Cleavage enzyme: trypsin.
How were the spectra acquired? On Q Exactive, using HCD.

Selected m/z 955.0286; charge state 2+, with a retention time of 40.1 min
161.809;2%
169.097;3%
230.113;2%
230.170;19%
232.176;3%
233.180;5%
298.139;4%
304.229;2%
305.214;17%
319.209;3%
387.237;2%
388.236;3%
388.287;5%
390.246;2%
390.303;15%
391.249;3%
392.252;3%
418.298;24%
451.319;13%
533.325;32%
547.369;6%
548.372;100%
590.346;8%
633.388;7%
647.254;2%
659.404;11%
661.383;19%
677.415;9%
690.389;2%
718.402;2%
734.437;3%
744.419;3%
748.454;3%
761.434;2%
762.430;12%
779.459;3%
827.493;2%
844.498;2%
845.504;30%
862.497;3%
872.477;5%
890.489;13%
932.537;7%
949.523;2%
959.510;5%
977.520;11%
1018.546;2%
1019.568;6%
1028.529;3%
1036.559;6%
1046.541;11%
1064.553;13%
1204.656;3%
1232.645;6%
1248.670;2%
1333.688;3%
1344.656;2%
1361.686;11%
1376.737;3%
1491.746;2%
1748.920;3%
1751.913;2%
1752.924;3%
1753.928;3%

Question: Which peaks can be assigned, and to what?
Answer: 451.319 = y1; 548.372 = y2; 677.415 = y3; 748.454 = y4; 845.504 = y5; 932.537 = y6; 1019.568 = y7; 1248.670 = y9; 1376.737 = y11; 1491.746 = y12; 418.298 = b1; 533.325 = b2; 590.346 = b3; 661.383 = b4; 762.430 = b5; 890.489 = b6; 977.520 = b7; 1064.553 = b8; 1232.645 = b10; 1361.686 = b11; 659.404 = y3-18; 827.493 = y5-18; 744.419 = b5-18; 872.477 = b6-18; 959.510 = b7-18; 1046.541 = b8-18; 1344.656 = b11-17; 390.303 = a1; 633.388 = a4; 734.437 = a5; 862.497 = a6; 949.523 = a7; 1036.559 = a8; 1333.688 = a11; 169.097 = PA internal; 230.113 = TQ internal; 298.139 = PAE internal; 305.214 = tag ion

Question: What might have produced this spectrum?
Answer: (+304.21)-IDGATQSSPAEPK(+304.21)
Probability: 99%

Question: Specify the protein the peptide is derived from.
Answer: Leucine-rich repeat flightless-interacting protein 1 (LRRFIP1, Q32MZ4), residues 707 to 719.